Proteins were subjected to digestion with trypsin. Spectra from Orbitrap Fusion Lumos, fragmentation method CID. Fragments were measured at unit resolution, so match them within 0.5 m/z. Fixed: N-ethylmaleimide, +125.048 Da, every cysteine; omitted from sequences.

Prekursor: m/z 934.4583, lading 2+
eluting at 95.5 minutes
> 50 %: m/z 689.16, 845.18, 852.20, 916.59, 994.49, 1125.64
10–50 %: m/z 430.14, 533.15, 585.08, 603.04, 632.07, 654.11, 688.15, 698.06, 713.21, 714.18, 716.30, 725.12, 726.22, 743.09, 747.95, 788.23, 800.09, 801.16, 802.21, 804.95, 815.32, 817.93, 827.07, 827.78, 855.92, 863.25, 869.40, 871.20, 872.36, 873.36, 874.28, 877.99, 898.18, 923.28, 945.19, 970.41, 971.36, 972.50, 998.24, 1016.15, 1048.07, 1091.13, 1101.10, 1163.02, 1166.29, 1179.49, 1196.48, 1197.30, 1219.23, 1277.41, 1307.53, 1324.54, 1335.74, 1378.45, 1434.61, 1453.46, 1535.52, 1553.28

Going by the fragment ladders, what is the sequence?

The precursor ion at m/z 934.4583 carries charge 2+, so its neutral mass is 1866.902 Da.

y series, reading in from the C-terminus, initial value water plus a proton (19.018):
y? 533.15: +514.13 = a gap that this step does not resolve
y? 632.07: +98.92 = V
y? 689.16: +57.09 = G
y? 852.20: +163.04 = Y
y? 923.28: +71.08 = A
y? 994.49: +71.21 = A
y? 1125.64: +131.15 = M
y? 1196.48: +70.84 = A
y? 1324.54: +128.06 = K/Q
y? 1453.46: +128.92 = E
Difference between MH+ and the last y ion: 414.45 = a gap that may be C(+125.05) + W (this step gives no order)

The b ladder begins at 1.007 (a proton) and is read from the N-terminus:
b? 743.09: +742.08 = a gap that this step does not resolve
b? 945.19: +202.10 = a gap that may be A + M, or D + S, or T + T (this step gives no order)
b? 1016.15: +70.96 = A
b? 1434.61: +418.46 = a gap that this step does not resolve
b? 1535.52: +100.91 = T
How far from the last b ion to MH+ minus water? 314.38 = a gap that may be K/Q + W (this step gives no order)

From b 1434.61, y 533.15 and the neutral mass: 98.84 = V

Result: <414.45>E(K/Q)AMAAYGVVT<314.38>, incomplete where a mass is shown.

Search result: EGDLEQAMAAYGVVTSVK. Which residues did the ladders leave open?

414.45 Da is EGDL, whose residues add up to 414.175.
314.38 Da is SVK, whose residues add up to 314.195.
Peptide mass: 1866.903 Da (calculated).

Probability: 99%
Explained peaks: 994.49 is y10, 1125.64 is y11, 852.20 is y8, 689.16 is y7, 1196.48 is y12, 923.28 is y9, 725.12 is b7-18, 1324.54 is y13, 1016.15 is b10, 743.09 is b7, 998.24 is b10-18, 1179.49 is b11 or y12-17, 533.15 is y5, 1307.53 is y13-17 or a13, 1434.61 is b14, 945.19 is b9, 1535.52 is b15, 654.11 is b6-18, 1453.46 is y14, 632.07 is y6, 1197.30 is y12 iso1